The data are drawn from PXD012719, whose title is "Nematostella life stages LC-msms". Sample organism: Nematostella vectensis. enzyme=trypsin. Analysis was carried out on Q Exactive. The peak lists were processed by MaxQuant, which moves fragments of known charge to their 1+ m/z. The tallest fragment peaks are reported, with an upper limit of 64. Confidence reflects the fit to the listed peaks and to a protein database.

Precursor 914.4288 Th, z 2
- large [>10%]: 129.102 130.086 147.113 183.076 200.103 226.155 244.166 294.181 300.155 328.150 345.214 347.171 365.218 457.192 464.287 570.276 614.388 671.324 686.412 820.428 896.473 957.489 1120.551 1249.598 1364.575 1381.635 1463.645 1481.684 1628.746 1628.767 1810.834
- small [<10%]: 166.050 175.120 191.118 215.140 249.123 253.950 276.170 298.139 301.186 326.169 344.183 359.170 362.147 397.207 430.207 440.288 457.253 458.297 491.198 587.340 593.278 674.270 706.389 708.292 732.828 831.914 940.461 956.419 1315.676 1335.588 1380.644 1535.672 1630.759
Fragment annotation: y1 147.113; y2 294.181; y3 365.218; y4 464.287; y6 706.389; y7 820.428; y8 957.489; y9 1120.551; y10 1249.598; y11 1380.644; y12 1481.684; y13 1628.746; b2 200.103; b3 347.171; b11 1364.575; b12 1463.645; y1-H2O 129.102; y1-NH3 130.086; y2-H2O 276.170; y8-NH3 940.461; y12-NH3(2+) 732.828; b2-NH3 183.076; b4-H2O 430.207; b11-NH3(2+) 674.270; FT internal 249.123; y11 13C 1381.635
Hits: {"AQFTMEYHNNQVAFK": "secure, 99%"}
Theoretical neutral mass: 1826.8410 Da
Precursor error: +1.1 ppm
Share of listed intensity explained: 54%
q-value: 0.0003
Protein: Fascin (NEMVEDRAFT_v1g182068, A7RUD3)
Neutral mass: 1826.843 Da
Residues whose order the peaks leave open: A1-Q2, N10-Q11